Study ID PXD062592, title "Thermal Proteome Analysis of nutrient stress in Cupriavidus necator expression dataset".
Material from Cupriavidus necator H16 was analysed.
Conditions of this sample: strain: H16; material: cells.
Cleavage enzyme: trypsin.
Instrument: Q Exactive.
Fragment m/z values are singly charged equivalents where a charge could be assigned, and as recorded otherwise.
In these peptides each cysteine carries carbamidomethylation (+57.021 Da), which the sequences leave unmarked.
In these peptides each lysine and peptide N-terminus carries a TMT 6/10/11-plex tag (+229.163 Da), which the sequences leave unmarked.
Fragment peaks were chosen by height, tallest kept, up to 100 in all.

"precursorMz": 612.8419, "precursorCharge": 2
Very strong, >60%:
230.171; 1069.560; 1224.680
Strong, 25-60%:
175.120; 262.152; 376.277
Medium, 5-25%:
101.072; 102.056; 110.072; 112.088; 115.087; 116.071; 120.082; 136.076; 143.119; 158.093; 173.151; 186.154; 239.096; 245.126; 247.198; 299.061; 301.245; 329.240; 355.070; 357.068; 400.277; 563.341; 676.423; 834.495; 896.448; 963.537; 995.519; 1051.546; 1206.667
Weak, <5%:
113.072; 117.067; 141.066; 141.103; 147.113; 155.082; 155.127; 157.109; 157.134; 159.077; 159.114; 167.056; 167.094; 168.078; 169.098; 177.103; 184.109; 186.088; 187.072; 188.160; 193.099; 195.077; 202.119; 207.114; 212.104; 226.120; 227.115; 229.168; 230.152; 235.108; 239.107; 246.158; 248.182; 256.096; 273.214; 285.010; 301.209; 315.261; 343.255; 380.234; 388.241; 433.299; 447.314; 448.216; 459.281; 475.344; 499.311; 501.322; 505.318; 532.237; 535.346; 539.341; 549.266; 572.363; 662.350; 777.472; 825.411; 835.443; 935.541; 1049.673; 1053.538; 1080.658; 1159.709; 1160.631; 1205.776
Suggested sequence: VAYLTGESR, confident, 99%
Mods: only the fixed ones | Precursor error: -1.7 ppm | Matched intensity: 54% | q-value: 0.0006 | From protein: SoxAX cytochrome complex subunit A (soxA, Q0K5U7) | Protein positions: 141-149 | Taxon: Cupriavidus necator | Observed mass: 1223.669 Da | Peptide ends: one end was not made by the enzyme | Stretches of unproven order: none
Identified fragments:
m/z 1224.680: p
m/z 230.171: tag ion
m/z 262.152: y2
m/z 175.120: y1
m/z 563.341: b3
m/z 301.245: a1
m/z 329.240: b1
m/z 158.093: y1-NH3
m/z 896.448: y8
m/z 136.076: immonium Y
m/z 400.277: b2
m/z 112.088: immonium R-NH3
m/z 676.423: b4
m/z 245.126: y2-NH3
m/z 963.537: b7
m/z 102.056: immonium E
m/z 834.495: b6
m/z 777.472: b5
m/z 935.541: a7
m/z 825.411: y7
m/z 662.350: y6
m/z 549.266: y5
m/z 532.237: y5-NH3
m/z 535.346: a3
m/z 157.109: y1-H2O
m/z 448.216: y4